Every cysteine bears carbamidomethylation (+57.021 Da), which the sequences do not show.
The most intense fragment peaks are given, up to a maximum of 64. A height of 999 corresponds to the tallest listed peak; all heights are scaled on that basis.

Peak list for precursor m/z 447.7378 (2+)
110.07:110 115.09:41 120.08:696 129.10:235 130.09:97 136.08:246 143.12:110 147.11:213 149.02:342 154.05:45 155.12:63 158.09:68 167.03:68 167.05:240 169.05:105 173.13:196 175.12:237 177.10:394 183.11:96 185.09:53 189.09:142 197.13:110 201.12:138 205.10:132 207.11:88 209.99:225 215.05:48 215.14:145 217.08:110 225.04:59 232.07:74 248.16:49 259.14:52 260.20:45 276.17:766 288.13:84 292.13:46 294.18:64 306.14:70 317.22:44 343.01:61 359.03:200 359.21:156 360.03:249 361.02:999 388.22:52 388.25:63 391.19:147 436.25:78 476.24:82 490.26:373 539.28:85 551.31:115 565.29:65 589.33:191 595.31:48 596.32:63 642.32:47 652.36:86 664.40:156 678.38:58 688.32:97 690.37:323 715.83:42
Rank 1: GFTVVDTR
Certainty: 0.99
Formula: C39H63N11O13
Precursor mass error: +0.4 ppm
Matched intensity: 35%
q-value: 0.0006
Source protein: Uncharacterized protein LOC116304716 (LOC116304716, A0A6P8ITL4)
Peak labels: 175.12 -> y1 | 276.17 -> y2 | 391.19 -> y3 | 490.26 -> y4 | 589.33 -> y5 | 690.37 -> y6 | 205.10 -> b2 | 306.14 -> b3 | 158.09 -> y1-NH3 | 259.14 -> y2-NH3 | 288.13 -> b3-H2O | 177.10 -> a2 | 120.08 -> immonium F

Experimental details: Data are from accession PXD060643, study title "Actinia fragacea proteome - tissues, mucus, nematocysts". Species: Actinia fragacea. Proteins were subjected to digestion with trypsin. The mass spectrometer used for acquisition was Q Exactive HF.